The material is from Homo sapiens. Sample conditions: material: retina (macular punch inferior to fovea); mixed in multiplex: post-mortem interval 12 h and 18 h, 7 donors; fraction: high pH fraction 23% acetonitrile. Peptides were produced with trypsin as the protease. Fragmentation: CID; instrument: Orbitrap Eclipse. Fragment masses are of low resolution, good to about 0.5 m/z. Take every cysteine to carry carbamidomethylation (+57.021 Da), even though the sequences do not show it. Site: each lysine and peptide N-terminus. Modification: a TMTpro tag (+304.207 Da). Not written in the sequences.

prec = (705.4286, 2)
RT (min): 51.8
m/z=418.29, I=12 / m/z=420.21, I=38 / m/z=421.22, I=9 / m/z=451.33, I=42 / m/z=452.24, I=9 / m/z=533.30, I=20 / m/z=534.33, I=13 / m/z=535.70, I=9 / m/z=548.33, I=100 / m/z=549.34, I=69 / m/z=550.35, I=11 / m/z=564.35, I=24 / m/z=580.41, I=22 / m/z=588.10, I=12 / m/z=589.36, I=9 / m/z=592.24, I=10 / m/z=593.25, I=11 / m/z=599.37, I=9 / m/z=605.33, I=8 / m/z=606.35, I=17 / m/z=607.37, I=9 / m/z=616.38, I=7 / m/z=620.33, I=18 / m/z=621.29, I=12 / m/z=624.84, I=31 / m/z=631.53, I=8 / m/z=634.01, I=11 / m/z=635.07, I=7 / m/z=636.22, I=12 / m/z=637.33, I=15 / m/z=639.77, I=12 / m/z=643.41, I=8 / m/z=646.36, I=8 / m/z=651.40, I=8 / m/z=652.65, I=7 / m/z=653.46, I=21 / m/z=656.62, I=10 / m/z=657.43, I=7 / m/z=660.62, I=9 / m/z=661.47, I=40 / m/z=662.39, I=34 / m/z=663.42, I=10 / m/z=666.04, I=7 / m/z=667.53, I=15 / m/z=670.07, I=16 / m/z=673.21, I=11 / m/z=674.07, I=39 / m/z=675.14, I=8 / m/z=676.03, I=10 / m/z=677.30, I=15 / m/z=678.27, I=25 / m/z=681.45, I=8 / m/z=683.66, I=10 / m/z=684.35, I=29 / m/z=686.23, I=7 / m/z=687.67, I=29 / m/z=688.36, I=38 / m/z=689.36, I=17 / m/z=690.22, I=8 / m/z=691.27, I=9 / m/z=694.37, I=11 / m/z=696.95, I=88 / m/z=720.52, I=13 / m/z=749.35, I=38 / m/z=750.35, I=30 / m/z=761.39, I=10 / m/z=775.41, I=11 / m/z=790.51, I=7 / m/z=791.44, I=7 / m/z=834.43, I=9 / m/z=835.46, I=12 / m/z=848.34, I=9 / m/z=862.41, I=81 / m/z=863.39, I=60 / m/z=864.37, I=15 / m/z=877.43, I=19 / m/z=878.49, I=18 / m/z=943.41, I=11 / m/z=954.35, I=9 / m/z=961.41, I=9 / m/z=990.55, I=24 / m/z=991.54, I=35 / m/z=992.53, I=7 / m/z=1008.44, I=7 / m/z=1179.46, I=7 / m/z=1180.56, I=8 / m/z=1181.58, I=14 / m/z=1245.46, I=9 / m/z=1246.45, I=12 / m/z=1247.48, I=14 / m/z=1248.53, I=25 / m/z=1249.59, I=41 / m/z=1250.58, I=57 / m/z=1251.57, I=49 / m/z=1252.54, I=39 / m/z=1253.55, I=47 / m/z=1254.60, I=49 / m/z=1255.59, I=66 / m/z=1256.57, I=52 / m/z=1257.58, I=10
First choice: DLSELPK
Confidence: moderate, 80%
Other contenders: DISELPK [very low, 15%]
Mass alone cannot separate the I and L versions.
Ions assigned, taking the likeliest candidate: 451.33 is y1 +K | 548.33 is y2 +P | 661.47 is y3 +L | 790.51 is y4 +E | 877.43 is y5 +S | 990.55 is y6 +L | 420.21 is b1 +D | 533.30 is b2 +L | 620.33 is b3 +S | 749.35 is b4 +E | 862.41 is b5 +L | 643.41 is y3-H2O | 592.24 is a3 | 421.22 is b1 M+1 | 452.24 is y1 M+1